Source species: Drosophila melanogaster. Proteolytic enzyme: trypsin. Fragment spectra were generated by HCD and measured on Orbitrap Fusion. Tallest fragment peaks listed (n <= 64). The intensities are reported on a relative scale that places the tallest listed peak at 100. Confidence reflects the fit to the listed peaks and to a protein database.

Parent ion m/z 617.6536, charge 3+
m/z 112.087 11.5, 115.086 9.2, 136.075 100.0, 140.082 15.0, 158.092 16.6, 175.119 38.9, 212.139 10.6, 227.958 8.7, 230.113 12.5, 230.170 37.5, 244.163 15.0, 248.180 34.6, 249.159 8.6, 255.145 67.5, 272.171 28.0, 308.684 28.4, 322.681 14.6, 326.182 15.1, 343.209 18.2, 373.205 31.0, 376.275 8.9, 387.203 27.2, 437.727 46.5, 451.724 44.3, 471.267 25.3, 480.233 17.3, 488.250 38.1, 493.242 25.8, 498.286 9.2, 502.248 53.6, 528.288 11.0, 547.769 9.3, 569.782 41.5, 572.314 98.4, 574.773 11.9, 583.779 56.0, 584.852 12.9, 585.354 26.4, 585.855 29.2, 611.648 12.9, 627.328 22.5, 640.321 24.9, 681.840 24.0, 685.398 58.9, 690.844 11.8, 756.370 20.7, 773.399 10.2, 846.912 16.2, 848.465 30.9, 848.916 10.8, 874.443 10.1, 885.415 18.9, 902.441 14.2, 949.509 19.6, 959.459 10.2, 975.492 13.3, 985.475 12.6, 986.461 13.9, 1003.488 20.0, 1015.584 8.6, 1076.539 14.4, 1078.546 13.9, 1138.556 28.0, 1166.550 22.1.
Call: [TMT6plex]-REEEETYITQAPR [99%]
Modified residues: a TMT 6/10/11-plex tag on the N-terminus
Elemental formula: C76[13C]4H128N21[15N]O28
Theoretical neutral mass: 1849.9373 Da
Error: +0.9 ppm
Cleavages seen: 10 of 12
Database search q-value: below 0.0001
Neutral mass: 1849.939 Da
Order not fixed by the main ion series: R1-E3
Interpreted peaks: 136.075 is immonium Y; 572.314 is y5; 255.145 is y2-NH3; 685.398 is y6; 583.779 is b7^2; 502.248 is b6^2; 451.724 is b5^2; 175.119 is y1; 230.170 is intact tag; 848.465 is y7; 272.171 is y2; 1138.556 is a7; 387.203 is b4^2; 493.242 is b6-H2O^2; 471.267 is y4; 640.321 is b8^2; 681.840 is b9-H2O^2; 627.328 is b3-NH3; 1166.550 is b7; 756.370 is b4-NH3; 1003.488 is b6; 949.509 is y8; 885.415 is b5-NH3; 343.209 is y3; 158.092 is y1-NH3; 326.182 is y3-NH3; 322.681 is b3^2; 902.441 is b5; 986.461 is b6-NH3; 1078.546 is y9; 975.492 is a6; 611.648 is parent-H2O^3; 985.475 is b6-H2O; 230.113 is internal TQ; 574.773 is b7-H2O^2; 690.844 is b9^2; 112.087 is immonium R-NH3; 773.399 is b4; 874.443 is a5; 498.286 is b2-NH3